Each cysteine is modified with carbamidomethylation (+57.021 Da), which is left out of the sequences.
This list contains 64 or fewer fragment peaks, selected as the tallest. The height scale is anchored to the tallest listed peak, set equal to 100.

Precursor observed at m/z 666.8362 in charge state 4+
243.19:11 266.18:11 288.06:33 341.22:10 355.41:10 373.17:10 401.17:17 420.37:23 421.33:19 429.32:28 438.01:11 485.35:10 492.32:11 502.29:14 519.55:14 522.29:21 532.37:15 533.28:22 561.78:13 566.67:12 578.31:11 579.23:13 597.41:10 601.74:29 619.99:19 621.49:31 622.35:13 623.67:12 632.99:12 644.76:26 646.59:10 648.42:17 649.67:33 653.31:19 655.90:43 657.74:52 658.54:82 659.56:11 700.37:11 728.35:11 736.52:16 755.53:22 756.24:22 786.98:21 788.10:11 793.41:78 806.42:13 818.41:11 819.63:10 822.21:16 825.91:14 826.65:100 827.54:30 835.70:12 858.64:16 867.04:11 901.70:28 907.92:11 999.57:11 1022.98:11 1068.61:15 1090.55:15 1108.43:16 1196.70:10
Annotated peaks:
| m/z | ion |
|---|---|
| 522.29 | y4 |
| 621.49 | y5 +V |
| 806.42 | y7 +GQ |
| 649.67 | y11++ |
| 579.23 | y15+++ |
| 755.53 | y20+++ |
| 793.41 | y21+++ +L |
| 288.06 | b3 +GMV |
| 401.17 | b4 +L |
| 341.22 | y3-H2O |
| 622.35 | y5 13C |
Ranked matches:
1. GMVLCKPGSTTPHTDFEGQVYVLK | 0.90
Mods: only the fixed ones
Molecular formula: C118H186N30O36S2
Cleavages seen: 7 of 23
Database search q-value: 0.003
Source protein: Elongation factor Tu (tuf, U1G9Y4)
Protein positions: 293-316
Protein's organism: Cutibacterium granulosum
Observed mass: 2663.316 Da
Residues whose order the peaks leave open: G1-V3, C5-S9, T10-H13, T14-E17, G18-Q19, Y21-K24

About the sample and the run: The biological source of the sample is Cutibacterium granulosum DSM 20700. Digestion of the proteins employed trypsin. Fragmentation by CID; spectra measured on Orbitrap Fusion Lumos. Fragment m/z values are accurate only to about 0.5.